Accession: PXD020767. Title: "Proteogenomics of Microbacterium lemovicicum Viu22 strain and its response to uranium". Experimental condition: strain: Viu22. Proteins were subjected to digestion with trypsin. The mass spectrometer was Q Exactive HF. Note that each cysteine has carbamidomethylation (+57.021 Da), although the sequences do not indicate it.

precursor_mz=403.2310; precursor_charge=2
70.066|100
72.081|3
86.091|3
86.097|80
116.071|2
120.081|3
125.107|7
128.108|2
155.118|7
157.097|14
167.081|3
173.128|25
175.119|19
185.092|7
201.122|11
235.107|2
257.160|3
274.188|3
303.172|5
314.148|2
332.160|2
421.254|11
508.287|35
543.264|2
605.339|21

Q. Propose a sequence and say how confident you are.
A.
  LSPSFVR	0.99

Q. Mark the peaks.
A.
  70.066 imm. P
  72.081 imm. V
  86.097 imm. L/I
  120.081 imm. F
  157.097 SP-CO internal
  167.081 SP-H2O internal
  173.128 a2
  175.119 y1
  185.092 SP internal
  201.122 b2
  235.107 SF internal
  257.160 y2-NH3
  274.188 y2
  303.172 y5²⁺
  314.148 PSF-H2O internal
  332.160 PSF internal
  421.254 y3
  508.287 y4
  605.339 y5

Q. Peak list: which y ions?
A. y1, y2, y3, y4 and y5.

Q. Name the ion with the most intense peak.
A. m/z 70.066 = imm. P; the immonium ion of proline.

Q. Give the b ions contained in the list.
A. b2.